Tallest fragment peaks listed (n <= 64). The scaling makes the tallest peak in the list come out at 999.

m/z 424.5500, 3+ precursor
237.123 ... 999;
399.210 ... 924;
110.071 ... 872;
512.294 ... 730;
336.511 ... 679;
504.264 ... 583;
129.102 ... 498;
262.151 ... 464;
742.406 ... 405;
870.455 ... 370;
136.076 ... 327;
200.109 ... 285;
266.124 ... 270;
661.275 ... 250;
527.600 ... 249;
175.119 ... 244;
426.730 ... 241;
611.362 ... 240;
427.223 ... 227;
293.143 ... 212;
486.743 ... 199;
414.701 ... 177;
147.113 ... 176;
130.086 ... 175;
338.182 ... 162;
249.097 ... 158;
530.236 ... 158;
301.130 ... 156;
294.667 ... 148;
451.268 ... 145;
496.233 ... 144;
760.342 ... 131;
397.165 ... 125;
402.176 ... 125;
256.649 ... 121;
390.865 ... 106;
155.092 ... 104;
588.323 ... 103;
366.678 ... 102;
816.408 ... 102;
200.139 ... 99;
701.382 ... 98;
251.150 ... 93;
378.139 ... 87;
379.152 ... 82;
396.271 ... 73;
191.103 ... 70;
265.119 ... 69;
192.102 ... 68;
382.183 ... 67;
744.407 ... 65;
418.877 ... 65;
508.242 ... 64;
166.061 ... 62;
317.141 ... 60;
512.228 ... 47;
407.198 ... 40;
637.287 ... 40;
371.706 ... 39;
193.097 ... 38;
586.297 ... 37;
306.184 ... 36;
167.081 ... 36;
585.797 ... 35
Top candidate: TYHQMVLHSR
How sure: 0.99
Monoisotopic mass: 1270.6241 Da; Precursor error: +3.2 ppm; Source protein: Zinc finger protein 516 (ZNF516, Q92618); Location: 526-535; Species: Homo sapiens; Order taken from the database: none
Marked peaks: 175.119 is y1; 262.151 is y2; 399.210 is y3; 200.109 is y3^2; 512.294 is y4; 256.649 is y4^2; 611.362 is y5; 306.184 is y5^2; 742.406 is y6; 371.706 is y6^2; 870.455 is y7; 504.264 is y8^2; 336.511 is y8^3; 585.797 is y9^2; 390.865 is y9^3; 265.119 is b2; 402.176 is b3; 530.236 is b4; 661.275 is b5; 760.342 is b6; 382.183 is y3-17; 191.103 is y3-18^2; 426.730 is y7-18^2; 427.223 is y7-17^2; 512.228 is b4-18; 237.123 is a2; 418.877 is precursor-17^3; 251.150 is int LH; 266.124 is int HQ; 301.130 is int YH; 338.182 is int LHS; 397.165 is int HQM; 496.233 is int HQMV; 110.071 is imm(H); 136.076 is imm(Y); 586.297 is y9^2 iso1

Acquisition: Sample from Homo sapiens. Digest: trypsin. Fragmentation was carried out by HCD.